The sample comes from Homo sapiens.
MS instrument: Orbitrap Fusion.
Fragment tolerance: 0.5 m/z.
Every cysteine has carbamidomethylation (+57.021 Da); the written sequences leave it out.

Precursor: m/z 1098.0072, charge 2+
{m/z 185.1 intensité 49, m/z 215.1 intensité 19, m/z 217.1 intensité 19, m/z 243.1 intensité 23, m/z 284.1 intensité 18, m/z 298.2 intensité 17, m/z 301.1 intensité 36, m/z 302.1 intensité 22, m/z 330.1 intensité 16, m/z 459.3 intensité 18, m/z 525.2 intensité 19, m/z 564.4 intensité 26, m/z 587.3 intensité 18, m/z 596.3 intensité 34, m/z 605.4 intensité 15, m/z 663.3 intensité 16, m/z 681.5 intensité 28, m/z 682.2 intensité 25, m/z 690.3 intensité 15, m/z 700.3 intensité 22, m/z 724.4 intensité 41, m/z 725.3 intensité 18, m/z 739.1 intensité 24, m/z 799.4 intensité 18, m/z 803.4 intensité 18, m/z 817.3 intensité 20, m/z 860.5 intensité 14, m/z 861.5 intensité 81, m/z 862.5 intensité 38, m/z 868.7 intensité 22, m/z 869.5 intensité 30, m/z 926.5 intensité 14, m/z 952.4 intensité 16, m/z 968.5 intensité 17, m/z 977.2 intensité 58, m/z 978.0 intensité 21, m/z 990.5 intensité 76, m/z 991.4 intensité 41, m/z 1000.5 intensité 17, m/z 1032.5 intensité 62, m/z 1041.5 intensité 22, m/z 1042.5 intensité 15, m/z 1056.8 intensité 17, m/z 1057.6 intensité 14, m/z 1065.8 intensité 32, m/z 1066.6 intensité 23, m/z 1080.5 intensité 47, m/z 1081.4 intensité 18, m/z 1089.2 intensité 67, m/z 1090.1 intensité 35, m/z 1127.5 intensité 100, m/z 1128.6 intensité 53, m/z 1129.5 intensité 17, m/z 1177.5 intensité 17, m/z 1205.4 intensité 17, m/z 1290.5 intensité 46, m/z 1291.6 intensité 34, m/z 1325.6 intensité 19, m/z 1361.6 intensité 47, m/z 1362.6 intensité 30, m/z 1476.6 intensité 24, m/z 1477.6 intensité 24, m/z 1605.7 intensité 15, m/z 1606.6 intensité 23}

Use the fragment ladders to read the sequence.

The precursor appears at m/z 1098.0072 with charge 2+; its neutral mass is 2194.000 Da.

y series read C-terminus first; origin at water plus a proton (19.018):
y? 185.1: +166.1 = a stretch that the mass alone does not identify
y? 298.2: +113.1 = L/I
y? 525.2: +227.0 = maybe A + R, or K/Q + V, or L/I + N; order not shown
y? 596.3: +71.1 = A
y? 724.4: +128.1 = K/Q
y? 861.5: +137.1 = H
y? 990.5: +129.0 = E
y? 1127.5: +137.0 = H
y? 1290.5: +163.0 = Y
y? 1361.6: +71.1 = A
y? 1476.6: +115.0 = D
y? 1605.7: +129.1 = E
Interval from the last y ion to the full peptide (MH+): 589.3 = a stretch that the mass alone does not identify

Beginning at a proton (1.007), read the b ions from the N-terminus:
b2 243.1: +242.1 = maybe E + L/I, or K/Q + N; order not shown
b3 330.1: +87.0 = S
b4 459.3: +129.2 = E
b? 1205.4: +746.1 = a stretch that the mass alone does not identify

Given the precursor mass, the b ion at 459.3 and the y ion at 1605.7 break bonds that are 131.0 apart: M

That gives {242.1}SEMEDAYHEH(K/Q)A{227.0}L{166.1}; these steps do not settle the rest. Leu and Ile weigh the same, so both are written L.

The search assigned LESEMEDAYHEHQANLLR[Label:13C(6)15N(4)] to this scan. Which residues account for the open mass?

LE accounts for the 242.1 gap (calc. 242.127).
NL accounts for the 227.0 gap (calc. 227.127).
R[Label:13C(6)15N(4)] accounts for the 166.1 gap (calc. 166.109).
Calculated mass 2193.999 Da; observed 2194.000 Da.

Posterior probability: 99%
Assigned peaks:
185.1,y1
215.1,a2
243.1,b2
298.2,y2
330.1,b3
459.3,b4
525.2,y4
564.4,y9^2+
596.3,y5
681.5,y11^2+
724.4,y6
725.3,y6 isotope
739.1,y12^2+
803.4,y13^2+
861.5,y7
862.5,y7 isotope
977.2,y16^2+
990.5,y8
991.4,y8 isotope
1041.5,y17^2+
1089.2,prec-H2O^2+
1127.5,y9
1128.6,y9 isotope
1177.5,a10
1205.4,b10
1290.5,y10
1291.6,y10 isotope
1361.6,y11
1362.6,y11 isotope
1476.6,y12
1477.6,y12 isotope
1605.7,y13